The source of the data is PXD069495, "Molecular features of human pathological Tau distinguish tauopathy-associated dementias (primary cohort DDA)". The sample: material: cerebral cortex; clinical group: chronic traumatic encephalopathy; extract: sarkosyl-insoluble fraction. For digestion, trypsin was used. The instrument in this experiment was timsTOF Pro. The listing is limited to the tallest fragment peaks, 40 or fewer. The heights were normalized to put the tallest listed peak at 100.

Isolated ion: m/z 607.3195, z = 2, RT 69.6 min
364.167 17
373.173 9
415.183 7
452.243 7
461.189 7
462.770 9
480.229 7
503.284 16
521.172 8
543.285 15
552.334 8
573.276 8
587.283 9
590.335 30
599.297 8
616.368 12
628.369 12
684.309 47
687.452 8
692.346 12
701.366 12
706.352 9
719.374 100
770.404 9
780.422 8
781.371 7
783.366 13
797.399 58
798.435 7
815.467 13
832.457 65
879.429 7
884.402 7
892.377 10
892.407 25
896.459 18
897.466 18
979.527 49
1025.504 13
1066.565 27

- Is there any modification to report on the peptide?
  Yes, the peptide is modified: propionamide on C7.

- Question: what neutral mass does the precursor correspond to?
  The calculation (m/z − 1.00728) × 2 returns 1212.624 Da.

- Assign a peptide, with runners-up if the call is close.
  FSFIEGC(pam)LVK - 99%

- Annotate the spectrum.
  364.167 (b3-H2O); 590.335 (y5); 701.366 (y6-H2O); 719.374 (y6); 832.457 (y7); 979.527 (y8); 1066.565 (y9)

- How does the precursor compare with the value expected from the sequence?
  With a calculated m/z of 607.3179, the error comes to +2.6 ppm.